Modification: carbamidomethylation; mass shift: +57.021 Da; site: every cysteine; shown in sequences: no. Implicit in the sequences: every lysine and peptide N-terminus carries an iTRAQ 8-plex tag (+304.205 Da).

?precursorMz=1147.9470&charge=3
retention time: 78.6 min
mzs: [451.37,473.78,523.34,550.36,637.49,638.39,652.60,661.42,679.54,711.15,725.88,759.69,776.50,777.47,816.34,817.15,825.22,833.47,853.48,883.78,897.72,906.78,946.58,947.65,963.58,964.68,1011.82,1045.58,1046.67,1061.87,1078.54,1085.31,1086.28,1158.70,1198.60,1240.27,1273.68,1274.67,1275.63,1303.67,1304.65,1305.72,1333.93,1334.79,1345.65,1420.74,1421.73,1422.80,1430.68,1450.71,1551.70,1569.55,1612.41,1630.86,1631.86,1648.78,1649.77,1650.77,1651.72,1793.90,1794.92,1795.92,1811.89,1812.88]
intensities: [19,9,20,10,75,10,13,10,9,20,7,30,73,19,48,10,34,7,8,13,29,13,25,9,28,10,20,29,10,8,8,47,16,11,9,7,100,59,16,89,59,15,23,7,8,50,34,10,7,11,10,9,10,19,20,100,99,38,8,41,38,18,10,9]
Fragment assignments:
mz,ion
451.37,y1
473.78,b6(2+)
523.34,b7(2+)
550.36,y2
637.49,b9(2+)
652.60,y8(2+)
661.42,b3
679.54,y3
711.15,b10(2+)
725.88,y9(2+)
759.69,b11(2+)
776.50,b4 or y10(2+)
816.34,y4 or b12(2+)
825.22,y11(2+)
833.47,b5
897.72,b13(2+) or y12-H2O(2+)
906.78,y12(2+)
963.58,y5
964.68,y5 isotope
1011.82,y14(2+)
1045.58,b7
1046.67,b7 isotope
1078.54,y6
1085.31,y15(2+)
1158.70,b8
1273.68,b9
1274.67,b9 isotope
1303.67,y8
1304.65,y8 isotope
1333.93,y20(2+)
1420.74,b10
1421.73,b10 isotope
1450.71,y9
1551.70,y10
1630.86,b12
1648.78,y11
1649.77,y11 isotope
1793.90,b13
1794.92,b13 isotope
1811.89,y12
1812.88,y12 isotope
First choice: RAEDGIVLDFPLYPTFPQDFHEVK
Confidence: high
Next best: none
Chemical formula: C147[13C]14H241N37[15N]2O44; Cleavages seen: 19 of 23; Observed mass: 3440.819 Da

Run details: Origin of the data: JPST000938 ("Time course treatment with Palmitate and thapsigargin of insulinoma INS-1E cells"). The analysed material came from Rattus rattus. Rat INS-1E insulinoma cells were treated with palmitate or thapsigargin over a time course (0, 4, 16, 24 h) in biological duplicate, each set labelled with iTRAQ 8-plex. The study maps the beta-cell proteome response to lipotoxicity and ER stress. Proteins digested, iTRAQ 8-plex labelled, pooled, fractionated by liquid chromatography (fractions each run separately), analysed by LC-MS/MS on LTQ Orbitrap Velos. Recorded for this sample: material: INS-1E insulinoma cells; strain: INS-1E. Digestion enzyme: trypsin. Setup: LTQ Orbitrap Velos, CID. Expect fragment mass errors of up to 0.5 m/z.